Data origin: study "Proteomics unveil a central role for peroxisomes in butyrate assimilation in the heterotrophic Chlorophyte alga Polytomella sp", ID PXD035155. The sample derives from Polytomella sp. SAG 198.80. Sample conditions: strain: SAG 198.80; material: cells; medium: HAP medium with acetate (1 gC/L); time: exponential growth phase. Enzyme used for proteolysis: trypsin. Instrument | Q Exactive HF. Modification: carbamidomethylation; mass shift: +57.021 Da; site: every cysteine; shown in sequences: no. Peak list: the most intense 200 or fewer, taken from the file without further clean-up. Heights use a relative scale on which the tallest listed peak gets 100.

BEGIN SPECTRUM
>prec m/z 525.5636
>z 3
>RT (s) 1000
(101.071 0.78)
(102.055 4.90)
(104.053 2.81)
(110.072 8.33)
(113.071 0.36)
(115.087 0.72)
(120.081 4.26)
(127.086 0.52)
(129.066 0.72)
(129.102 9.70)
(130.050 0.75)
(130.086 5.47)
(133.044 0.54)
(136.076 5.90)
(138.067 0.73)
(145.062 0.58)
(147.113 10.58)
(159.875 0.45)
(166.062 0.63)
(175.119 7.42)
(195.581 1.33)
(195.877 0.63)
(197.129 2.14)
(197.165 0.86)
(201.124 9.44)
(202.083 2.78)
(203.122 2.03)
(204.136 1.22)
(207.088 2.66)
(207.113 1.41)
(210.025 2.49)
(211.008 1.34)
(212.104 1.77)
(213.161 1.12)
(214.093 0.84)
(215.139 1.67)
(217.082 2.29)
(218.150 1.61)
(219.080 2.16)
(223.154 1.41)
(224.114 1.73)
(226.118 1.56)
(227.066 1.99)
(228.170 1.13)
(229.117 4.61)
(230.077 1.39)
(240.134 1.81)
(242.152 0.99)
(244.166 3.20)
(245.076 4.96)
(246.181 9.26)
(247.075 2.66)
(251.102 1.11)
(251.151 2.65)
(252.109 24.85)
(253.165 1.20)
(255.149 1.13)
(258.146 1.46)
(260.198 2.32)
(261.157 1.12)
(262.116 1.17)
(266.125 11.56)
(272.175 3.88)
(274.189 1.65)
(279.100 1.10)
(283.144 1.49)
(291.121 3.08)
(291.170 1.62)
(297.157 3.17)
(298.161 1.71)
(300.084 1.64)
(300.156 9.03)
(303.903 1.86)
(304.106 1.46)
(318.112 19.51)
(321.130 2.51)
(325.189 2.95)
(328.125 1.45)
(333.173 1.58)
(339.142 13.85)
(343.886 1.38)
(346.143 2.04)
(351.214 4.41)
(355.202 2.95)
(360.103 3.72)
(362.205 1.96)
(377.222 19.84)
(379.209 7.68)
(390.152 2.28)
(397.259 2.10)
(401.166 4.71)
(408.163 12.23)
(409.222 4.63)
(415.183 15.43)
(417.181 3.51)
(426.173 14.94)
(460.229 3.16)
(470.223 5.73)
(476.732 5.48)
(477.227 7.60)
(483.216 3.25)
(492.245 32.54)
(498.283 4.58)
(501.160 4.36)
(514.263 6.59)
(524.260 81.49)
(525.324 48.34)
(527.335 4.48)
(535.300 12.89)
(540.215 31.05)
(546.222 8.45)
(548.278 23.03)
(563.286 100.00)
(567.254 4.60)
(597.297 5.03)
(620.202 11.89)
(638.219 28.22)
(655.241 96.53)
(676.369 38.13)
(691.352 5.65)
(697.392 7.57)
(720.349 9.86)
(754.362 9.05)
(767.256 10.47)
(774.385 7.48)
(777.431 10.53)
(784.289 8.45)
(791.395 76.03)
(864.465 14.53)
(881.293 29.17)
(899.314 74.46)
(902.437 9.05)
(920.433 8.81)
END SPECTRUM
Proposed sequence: HNSSNDEDIADMVK, firm
Mods: none
Calculated monoisotopic mass: 1573.6678 Da
Precursor mass error: +0.7 ppm
Explained intensity: 63%
Bond coverage: 12 of 13
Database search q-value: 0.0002
Protein match: Glycine cleavage system P-protein N-terminal domain-containing protein (PPAR00522_LOCUS19934, A0A7S0VS26)
Position in protein: 109-122
Observed mass: 1573.669 Da
Identified fragments: 102.06 [Imm-E]; 104.05 [Imm-M]; 110.07 [Imm-H]; 129.10 [y1-H2O]; 130.09 [y1-NH3]; 147.11 [y1]; 201.12 [internal-DI-CO]; 202.08 [internal-NS]; 217.08 [internal-DE-CO]; 219.08 [internal-DM-CO]; 224.11 [a2]; 227.07 [internal-DE-H2O]; 228.17 [y2-H2O]; 229.12 [internal-DI]; 230.08 [internal-ND]; 245.08 [internal-DE]; 246.18 [y2]; 247.08 [internal-DM]; 252.11 [b2]; 300.16 [internal-DIA]; 318.11 [internal-ADM]; 321.13 [b3-H2O]; 328.13 [b6^2]; 339.14 [b3]; 346.14 [internal-DMV]; 360.10 [internal-DED]; 377.22 [y3]; 408.16 [b4-H2O]; 415.18 [internal-DIAD]; 417.18 [internal-ADMV]; 426.17 [b4]; 492.25 [y4]; 540.22 [b5]; 563.29 [y5]; 638.22 [b6-NH3]; 655.24 [b6]; 676.37 [y6]; 767.26 [b7-NH3]; 784.29 [b7]; 791.40 [y7]; 881.29 [b8-H2O]; 899.31 [b8]; 902.44 [y8-H2O]; 920.43 [y8]